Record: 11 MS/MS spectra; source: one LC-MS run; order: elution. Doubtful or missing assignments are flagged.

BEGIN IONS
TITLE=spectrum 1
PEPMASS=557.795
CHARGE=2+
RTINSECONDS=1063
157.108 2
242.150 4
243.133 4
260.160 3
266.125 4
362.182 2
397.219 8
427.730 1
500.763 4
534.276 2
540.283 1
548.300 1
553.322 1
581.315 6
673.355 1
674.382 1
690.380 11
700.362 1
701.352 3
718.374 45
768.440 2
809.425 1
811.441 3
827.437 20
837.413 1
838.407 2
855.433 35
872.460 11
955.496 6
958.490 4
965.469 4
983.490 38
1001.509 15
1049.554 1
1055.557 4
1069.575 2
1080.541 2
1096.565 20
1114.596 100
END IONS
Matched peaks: y2 260.16 | y3 397.22 | y4 534.28 | y9 958.49 | b6 581.32 | b7 718.37 | b8 855.43 | b9 983.49 | y2-H2O 242.15 | y2-NH3 243.13 | b7-H2O 700.36 | b7-NH3 701.35 | b8-NH3 838.41 | a6 553.32 | a7 690.38 | a8 827.44 | a9 955.50 | int. QH 266.13
Candidate: RPAGAQHHQL, 90%

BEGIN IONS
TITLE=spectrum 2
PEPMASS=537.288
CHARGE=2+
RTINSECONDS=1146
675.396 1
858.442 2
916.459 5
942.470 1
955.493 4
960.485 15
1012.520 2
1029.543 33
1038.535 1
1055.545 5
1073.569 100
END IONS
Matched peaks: y6 675.40 | b9 942.47 | y8-NH3 858.44 | y9-NH3 955.49 | p 1073.57
Candidate: TPAERGRSSL, 60%

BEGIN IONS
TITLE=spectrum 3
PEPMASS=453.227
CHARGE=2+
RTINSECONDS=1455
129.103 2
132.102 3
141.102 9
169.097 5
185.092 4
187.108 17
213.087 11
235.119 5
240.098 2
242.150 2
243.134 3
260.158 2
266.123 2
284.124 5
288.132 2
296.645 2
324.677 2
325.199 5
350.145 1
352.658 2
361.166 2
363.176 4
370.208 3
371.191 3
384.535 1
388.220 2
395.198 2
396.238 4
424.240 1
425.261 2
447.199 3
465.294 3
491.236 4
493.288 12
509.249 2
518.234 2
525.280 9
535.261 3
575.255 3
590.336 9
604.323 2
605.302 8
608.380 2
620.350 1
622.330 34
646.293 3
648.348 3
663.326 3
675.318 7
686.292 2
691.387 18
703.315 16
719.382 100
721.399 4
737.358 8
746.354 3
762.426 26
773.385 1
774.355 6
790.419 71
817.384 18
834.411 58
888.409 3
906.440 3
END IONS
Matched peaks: y1 132.10 | y2 260.16 | y3 388.22 | y4 525.28 | y5 622.33 | y6 737.36 | y7 834.41 | b2 169.10 | b3 284.12 | b5 518.23 | b6 646.29 | b7 774.36 | y2-H2O 242.15 | y2-NH3 243.13 | y3-H2O 370.21 | y3-NH3 371.19 | y5-NH3 605.30 | y7-NH3 817.38 | a2 141.10 | a7 746.35 | int. DPH 350.15 | int. PHQ 363.18 | int. PDPH 447.20 | int. PHQQ 491.24 | int. PDPHQ 575.26 | int. PDPHQQ 703.32
Candidate: APDPHQQL, 99%

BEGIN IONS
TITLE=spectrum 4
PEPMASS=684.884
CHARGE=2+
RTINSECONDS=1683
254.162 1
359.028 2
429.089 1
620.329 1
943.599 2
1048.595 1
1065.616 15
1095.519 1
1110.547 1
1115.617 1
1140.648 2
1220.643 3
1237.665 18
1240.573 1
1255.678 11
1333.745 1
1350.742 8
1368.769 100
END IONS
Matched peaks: y10 1115.62 | b2 254.16 | b9 1065.62 | b11 1237.67 | b9-NH3 1048.60 | b11-NH3 1220.64
Candidate: RPREKLLGDGDL, 90%

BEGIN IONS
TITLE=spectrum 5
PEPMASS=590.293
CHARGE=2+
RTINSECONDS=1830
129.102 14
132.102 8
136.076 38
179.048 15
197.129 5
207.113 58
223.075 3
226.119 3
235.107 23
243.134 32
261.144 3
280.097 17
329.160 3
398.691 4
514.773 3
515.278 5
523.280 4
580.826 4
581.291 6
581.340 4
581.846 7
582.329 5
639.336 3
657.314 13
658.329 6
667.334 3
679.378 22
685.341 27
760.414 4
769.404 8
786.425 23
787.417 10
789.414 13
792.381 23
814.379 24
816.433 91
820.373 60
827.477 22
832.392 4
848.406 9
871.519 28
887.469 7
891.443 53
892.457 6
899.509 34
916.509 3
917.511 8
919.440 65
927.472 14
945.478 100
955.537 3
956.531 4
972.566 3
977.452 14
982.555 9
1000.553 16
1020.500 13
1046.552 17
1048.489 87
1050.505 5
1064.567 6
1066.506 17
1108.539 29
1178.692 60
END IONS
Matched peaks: y1 132.10 | y2 261.14 | y4 523.28 | y5 679.38 | y6 816.43 | y7 945.48 | y8 1108.54 | b2 235.11 | b5 657.31 | b5^2 329.16 | b6 820.37 | b7 919.44 | b8 1048.49 | y2-H2O 243.13 | y7-H2O 927.47 | a2 207.11 | a6 792.38 | a7 891.44 | p-H2O^2 581.29 | imm Y 136.08
Candidate: AYEHRYVEL, 99%

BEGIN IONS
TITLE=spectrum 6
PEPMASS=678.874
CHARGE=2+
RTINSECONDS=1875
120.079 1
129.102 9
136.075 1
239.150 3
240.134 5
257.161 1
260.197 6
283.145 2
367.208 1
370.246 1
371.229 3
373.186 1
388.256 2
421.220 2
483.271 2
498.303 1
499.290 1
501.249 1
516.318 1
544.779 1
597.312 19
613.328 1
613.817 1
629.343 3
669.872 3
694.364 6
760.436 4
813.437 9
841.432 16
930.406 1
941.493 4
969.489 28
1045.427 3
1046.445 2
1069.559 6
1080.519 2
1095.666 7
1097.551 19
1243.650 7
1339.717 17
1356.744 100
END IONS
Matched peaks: y2 260.20 | y3 388.26 | y4 516.32 | y6 760.44 | b5 483.27 | b6 597.31 | b7 694.36 | b8 841.43 | b8^2 421.22 | b9 969.49 | b10 1097.55 | b11^2 613.33 | y3-H2O 370.25 | y3-NH3 371.23 | y4-H2O 498.30 | y4-NH3 499.29 | b10-NH3 1080.52 | a8 813.44 | a9 941.49 | a10 1069.56 | p-H2O^2 669.87 | p 1356.74 | int. PFQ 373.19 | int. PFQQ 501.25 | int. PFQQK 629.34 | imm F 120.08
Candidate: SPRAANPFQQKL, 99%

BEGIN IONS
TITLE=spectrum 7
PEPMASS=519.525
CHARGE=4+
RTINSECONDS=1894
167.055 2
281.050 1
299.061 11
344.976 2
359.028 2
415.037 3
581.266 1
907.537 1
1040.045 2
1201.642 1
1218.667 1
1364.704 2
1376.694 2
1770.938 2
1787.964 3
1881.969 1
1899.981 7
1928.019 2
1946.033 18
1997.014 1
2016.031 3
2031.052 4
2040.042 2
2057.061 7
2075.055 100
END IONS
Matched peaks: y4 581.27 | y10 1376.69 | y13 1787.96 | b10 1218.67 | b15 1928.02 | y13-NH3 1770.94 | y14-NH3 1899.98 | b10-NH3 1201.64 | b11-NH3 1364.70
Candidate: GTERVRYVTRYIYNRE, 90%

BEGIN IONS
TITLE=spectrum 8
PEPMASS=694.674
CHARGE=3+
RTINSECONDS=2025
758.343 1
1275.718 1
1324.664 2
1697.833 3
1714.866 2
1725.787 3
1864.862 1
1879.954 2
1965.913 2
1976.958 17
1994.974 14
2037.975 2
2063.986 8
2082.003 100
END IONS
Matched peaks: y6 758.34 | y13 1725.79 | b10 1324.66 | b13 1714.87 | b15 1976.96 | y14-NH3 1864.86 | y15-NH3 1965.91 | b13-NH3 1697.83 | p 2082.00
Candidate: VTRYIYNREEYARFDS, 90%

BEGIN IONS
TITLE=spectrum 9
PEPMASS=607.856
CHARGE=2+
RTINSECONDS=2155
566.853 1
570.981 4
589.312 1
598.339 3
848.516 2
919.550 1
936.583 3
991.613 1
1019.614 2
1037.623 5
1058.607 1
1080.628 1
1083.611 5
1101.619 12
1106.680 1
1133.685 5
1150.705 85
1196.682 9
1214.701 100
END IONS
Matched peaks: y10 1058.61 | b9 936.58 | b10 1083.61 | b8-NH3 848.52 | b9-NH3 919.55 | b10-CH4SO 1019.61 | p 1214.70
Candidate: RPRIAGITAM[+15.9949]L, 90%

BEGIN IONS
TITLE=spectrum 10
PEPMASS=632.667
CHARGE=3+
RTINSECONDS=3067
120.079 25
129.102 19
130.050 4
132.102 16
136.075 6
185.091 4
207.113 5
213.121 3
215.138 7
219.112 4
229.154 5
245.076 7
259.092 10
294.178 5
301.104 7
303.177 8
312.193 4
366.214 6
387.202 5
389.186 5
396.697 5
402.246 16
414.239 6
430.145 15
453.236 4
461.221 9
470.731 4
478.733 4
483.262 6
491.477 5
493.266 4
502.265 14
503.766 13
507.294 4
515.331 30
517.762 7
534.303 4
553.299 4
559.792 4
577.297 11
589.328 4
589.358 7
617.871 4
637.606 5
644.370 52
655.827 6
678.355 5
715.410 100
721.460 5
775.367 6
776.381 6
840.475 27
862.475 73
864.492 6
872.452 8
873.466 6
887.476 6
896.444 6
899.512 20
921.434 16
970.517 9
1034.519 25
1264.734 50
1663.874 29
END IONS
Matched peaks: y2 303.18 | y3 402.25 | y4 515.33 | y5 644.37 | y6 715.41 | y7 862.48 | b7^2 396.70 | b8 921.43 | b8^2 461.22 | b9 1034.52 | b9^2 517.76 | y1-NH3 130.05 | b4-NH3 414.24 | b7-NH3 775.37 | b9-CH4SO 970.52 | int. FA 219.11 | int. DE 245.08 | imm F 120.08
Candidate: KSKSM[+15.9949]VDELFAEIVRQ, 99%

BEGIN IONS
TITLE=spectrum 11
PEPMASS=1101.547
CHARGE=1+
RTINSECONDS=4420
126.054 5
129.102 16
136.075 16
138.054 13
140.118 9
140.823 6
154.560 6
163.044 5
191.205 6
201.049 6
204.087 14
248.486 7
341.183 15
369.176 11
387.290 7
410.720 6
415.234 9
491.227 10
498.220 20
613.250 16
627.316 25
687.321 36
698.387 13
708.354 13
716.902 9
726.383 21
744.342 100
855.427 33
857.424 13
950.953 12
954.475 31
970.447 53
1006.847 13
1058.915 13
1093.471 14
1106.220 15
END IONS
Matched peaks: y6 687.32 | y7 744.34 | y8 857.42 | y9 954.48 | b4 415.23 | b6 627.32 | b7 726.38 | b8 855.43 | b9 970.45 | a7 698.39 | int. GPDV 369.18
Candidate: FPIGPDVEDL, 99%

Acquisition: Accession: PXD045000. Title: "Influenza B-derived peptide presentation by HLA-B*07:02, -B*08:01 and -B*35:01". Sample from Homo sapiens. Conditions of this sample: strain: C1R.B*07:02; material: B-lymphoblastoid cells; genotype: transfected with HLA-B*07:02; treatment: uninfected; extract: HLA class I peptides immunopurified with W6/32 antibody; fraction: pool 6. Measurement was carried out with no protease digestion. MS instrument: Q Exactive.